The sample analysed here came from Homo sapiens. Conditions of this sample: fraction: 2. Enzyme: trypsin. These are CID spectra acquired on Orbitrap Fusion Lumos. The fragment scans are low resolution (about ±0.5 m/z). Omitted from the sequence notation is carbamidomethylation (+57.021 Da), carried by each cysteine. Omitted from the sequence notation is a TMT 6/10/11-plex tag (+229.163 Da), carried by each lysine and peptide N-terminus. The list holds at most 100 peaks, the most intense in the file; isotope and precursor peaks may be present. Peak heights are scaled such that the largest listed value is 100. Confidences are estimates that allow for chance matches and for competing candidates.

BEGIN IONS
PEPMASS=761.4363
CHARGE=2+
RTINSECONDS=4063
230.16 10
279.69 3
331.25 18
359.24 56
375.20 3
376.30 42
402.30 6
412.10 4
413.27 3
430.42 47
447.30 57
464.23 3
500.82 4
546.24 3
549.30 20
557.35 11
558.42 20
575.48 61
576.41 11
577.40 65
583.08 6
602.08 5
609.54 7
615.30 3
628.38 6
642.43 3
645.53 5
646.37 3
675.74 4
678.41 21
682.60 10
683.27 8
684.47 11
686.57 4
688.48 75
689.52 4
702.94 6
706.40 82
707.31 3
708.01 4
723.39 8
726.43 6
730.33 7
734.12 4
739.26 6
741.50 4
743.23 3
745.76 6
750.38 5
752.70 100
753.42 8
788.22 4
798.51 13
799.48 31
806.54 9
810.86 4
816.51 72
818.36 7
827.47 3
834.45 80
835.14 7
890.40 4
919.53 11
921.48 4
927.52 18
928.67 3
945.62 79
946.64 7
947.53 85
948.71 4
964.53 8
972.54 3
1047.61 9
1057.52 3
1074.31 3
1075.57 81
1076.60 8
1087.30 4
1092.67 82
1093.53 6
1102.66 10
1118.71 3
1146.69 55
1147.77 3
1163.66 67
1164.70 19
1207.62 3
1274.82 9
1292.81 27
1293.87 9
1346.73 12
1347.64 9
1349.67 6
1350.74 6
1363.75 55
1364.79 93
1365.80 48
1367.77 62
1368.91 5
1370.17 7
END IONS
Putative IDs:
1. EAFEQLQAK	0.99
Mods: only the fixed ones | Molecular formula: C63[13C]8H114N14[15N]2O20 | Calculated monoisotopic mass: 1520.8604 Da | Share of listed intensity explained: 69% | Bond coverage: 8 of 8 | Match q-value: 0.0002
Annotated peaks:
- p-H2O(2+), 752.70
- b6, 947.53
- b4, 706.40
- y7, 1092.67
- b7, 1075.57
- b5, 834.45
- y6, 945.62
- y4, 688.48
- y5, 816.51
- y8, 1163.66
- b3, 577.40
- y3, 575.48
- y2, 447.30
- b1, 359.24
- b8, 1146.69
- b2, 430.42
- y1, 376.30
- a4, 678.41
- y3-NH3, 558.42
- a3, 549.30
- y8 M+1, 1164.70
- y6-H2O, 927.52
- a1, 331.25
- y5-H2O, 798.51
- y3-H2O, 557.35
- y3 M+1, 576.41
- a6, 919.53
- a7, 1047.61
- p-NH3(2+), 753.42
- b7 M+1, 1076.60
- y6 M+1, 946.64
- y7 M+1, 1093.53
- a2, 402.30
- b6 M+1, 948.71
- y4 M+1, 689.52
- b7-H2O, 1057.52
- b8 M+1, 1147.77
- y6-H2O M+1, 928.67
- b4 M+1, 707.31